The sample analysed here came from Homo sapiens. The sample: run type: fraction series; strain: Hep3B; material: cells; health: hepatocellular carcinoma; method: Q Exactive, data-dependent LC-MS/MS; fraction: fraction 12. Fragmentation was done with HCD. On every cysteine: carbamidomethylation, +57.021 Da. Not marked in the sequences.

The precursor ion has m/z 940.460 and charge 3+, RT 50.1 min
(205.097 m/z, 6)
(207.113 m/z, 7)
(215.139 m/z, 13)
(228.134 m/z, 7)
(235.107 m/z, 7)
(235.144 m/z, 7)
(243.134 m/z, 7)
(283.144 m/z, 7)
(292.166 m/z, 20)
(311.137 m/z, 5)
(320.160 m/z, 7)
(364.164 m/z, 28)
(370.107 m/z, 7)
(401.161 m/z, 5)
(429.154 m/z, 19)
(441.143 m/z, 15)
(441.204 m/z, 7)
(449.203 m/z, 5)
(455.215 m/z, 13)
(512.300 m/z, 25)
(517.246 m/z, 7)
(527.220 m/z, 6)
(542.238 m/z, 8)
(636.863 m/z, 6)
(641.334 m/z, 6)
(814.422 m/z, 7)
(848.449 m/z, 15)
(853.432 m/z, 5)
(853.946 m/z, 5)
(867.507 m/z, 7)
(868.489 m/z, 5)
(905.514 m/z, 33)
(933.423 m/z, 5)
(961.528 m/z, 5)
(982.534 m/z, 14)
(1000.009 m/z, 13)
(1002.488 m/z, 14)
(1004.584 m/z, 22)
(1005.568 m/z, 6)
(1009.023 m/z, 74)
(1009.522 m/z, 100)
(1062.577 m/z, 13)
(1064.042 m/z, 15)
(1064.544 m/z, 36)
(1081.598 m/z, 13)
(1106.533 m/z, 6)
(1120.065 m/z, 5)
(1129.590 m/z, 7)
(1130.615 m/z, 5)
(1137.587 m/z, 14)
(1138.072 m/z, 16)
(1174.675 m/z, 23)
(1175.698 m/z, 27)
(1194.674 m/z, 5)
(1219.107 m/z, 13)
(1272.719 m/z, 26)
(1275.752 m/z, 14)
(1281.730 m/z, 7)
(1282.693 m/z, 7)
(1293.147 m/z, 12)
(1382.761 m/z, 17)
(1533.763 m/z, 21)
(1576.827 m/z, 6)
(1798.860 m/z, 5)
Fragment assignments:
207.11	a2
235.11	b2
364.16	b3-H2O
512.30	y4
527.22	b4-H2O
641.33	y5
853.43	y15++
867.51	y7
982.53	y8
1000.01	y18-H2O++
1009.02	y18++
1009.52	y18++ 13C
1064.04	y19-H2O++
1064.54	y19-NH3++
1081.60	y9
1137.59	y20++
1194.67	y10
1219.11	y21++
1281.73	y11
1382.76	y12
1576.83	y14
Sequences that fit:
  FSFYEQPDVEGHTSIVDLIEHSIR at M+1 | very likely, 90%
PTMs: none
Monoisotopic mass: 2817.3610 Da
Intensity explained: 47%
Cleavages seen: 14 of 23
From protein: Suppressor of cytokine signaling 6 (SOCS6, O14544)
Protein positions: 440-463
Taxon: Homo sapiens
Residues whose order the peaks leave open: F1-S2, E5-Q6, P7-V9, G11-H12, H21-R24